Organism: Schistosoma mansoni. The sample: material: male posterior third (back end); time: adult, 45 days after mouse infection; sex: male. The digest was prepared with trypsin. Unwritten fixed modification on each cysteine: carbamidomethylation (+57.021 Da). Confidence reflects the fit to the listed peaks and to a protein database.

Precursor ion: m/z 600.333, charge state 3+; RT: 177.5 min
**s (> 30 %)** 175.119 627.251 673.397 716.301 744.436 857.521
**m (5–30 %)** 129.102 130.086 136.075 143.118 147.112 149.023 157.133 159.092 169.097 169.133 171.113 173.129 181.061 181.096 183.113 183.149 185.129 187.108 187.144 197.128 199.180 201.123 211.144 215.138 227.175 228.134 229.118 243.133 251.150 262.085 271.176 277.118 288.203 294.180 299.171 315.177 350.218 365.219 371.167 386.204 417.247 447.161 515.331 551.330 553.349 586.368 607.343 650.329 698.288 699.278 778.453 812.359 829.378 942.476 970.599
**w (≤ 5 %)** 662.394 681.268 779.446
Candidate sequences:
1) NM(ox)ANPTAILLASANLLR (0.99)
Modifications: oxidation on M2
Monoisotopic mass: 1797.9771 Da
Matched intensity: 59%
Bonds covered: 11 of 16
Source protein: Isocitrate dehydrogenase [NAD] subunit, mitochondrial (A0A3Q0KCX7)
Protein positions: 307-323
Observed mass: 1797.977 Da
Order not fixed by the main ion series: N1-M2, A3-N4, P5-A7, N14-L15
Peak annotations:
157.133: AI-CO internal
175.119: y1
185.129: AI internal
199.180: IL-CO internal
227.175: IL internal
228.134: NL internal
262.085: b2
271.176: y2-NH3
288.203: y2
299.171: ANL internal
386.204: SANL internal
447.161: b4
515.331: y4
586.368: y5
627.251: b6-H2O
673.397: y6
698.288: b7-H2O
699.278: b7-NH3
716.301: b7
744.436: y7
812.359: b8-NH3
829.378: b8
857.521: y8
942.476: b9
970.599: y9